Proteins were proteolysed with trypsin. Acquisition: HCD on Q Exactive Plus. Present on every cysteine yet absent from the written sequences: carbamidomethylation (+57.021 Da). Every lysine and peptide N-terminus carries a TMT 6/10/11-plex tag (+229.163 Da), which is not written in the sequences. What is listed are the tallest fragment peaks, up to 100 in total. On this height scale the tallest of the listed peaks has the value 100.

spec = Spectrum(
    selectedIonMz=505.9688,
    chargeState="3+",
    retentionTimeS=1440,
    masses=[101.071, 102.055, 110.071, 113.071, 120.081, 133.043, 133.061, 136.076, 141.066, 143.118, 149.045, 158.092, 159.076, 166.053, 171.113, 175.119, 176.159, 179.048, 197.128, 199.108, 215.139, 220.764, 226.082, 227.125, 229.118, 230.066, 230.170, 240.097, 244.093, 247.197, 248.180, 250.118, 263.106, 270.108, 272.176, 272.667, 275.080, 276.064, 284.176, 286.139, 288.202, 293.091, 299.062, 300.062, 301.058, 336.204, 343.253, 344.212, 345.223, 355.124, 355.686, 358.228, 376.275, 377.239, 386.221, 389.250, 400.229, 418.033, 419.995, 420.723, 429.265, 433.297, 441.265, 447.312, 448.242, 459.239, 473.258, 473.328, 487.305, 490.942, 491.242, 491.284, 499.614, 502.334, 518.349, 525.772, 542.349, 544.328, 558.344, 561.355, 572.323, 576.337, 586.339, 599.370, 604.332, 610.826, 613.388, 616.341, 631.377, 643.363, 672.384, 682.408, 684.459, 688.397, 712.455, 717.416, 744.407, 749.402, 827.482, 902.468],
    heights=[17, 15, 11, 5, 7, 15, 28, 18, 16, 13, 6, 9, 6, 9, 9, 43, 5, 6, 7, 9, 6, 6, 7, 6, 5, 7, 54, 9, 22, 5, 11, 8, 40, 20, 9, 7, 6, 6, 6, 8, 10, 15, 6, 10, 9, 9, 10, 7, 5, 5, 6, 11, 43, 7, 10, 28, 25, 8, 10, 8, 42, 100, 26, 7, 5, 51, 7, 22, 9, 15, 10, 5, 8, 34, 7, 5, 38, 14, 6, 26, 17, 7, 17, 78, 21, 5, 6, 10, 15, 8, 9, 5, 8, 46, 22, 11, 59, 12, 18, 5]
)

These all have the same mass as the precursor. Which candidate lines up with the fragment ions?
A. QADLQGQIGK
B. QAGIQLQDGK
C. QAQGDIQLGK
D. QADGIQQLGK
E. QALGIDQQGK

Candidate E. How many b and y ions match? 5 for A, 6 for B, 5 for C, 5 for D and 9 for E.

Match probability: 0.99
What each peak is:
- 433.297: y2
- 599.370: b4
- 230.170: whole tag
- 376.275: y1
- 429.265: b2
- 542.349: b3
- 561.355: y3
- 712.455: b5
- 827.482: b6
- 101.071: Q immonium
- 358.228: b1
- 672.384: y4-NH3
- 286.139: internal GID
- 684.459: a5
- 272.667: y3-NH3(2+)